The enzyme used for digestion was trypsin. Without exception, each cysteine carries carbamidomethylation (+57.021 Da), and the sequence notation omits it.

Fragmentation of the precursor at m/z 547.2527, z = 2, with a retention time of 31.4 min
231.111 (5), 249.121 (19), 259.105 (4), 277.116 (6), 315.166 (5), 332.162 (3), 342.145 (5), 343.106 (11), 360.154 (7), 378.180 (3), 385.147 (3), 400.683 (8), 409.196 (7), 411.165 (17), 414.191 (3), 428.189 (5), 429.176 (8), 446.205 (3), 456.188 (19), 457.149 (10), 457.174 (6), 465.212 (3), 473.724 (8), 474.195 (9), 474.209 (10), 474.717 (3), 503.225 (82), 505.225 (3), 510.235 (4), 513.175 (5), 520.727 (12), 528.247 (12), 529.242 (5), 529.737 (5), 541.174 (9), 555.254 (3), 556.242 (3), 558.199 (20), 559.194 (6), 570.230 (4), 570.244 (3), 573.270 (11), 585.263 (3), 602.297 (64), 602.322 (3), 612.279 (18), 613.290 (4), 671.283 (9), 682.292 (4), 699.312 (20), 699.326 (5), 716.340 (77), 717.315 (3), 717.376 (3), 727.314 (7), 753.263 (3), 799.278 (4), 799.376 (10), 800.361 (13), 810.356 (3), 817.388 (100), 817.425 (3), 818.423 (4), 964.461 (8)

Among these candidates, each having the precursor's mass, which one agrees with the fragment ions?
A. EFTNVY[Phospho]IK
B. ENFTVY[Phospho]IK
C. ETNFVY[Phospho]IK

Answer: A

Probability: 99%
Identified fragments: 503.23 y3 +Y[Phospho]IK, 602.30 y4 +V, 716.34 y5 +N, 817.39 y6 +T, 409.20 y6^2+, 964.46 y7 +F, 277.12 b2 +EF, 585.26 y4-NH3, 699.31 y5-NH3, 799.38 y6-H2O, 800.36 y6-NH3, 400.68 y6-NH3^2+, 473.72 y7-H2O^2+, 474.21 y7-NH3^2+, 259.11 b2-H2O, 360.15 b3-H2O, 474.20 b4-H2O, 573.27 b5-H2O, 249.12 a2, 315.17 internal TNV, 343.11 internal VY[Phospho], 456.19 internal VY[Phospho]I, 457.15 internal NVY[Phospho], 558.20 internal TNVY[Phospho], 570.23 internal NVY[Phospho]I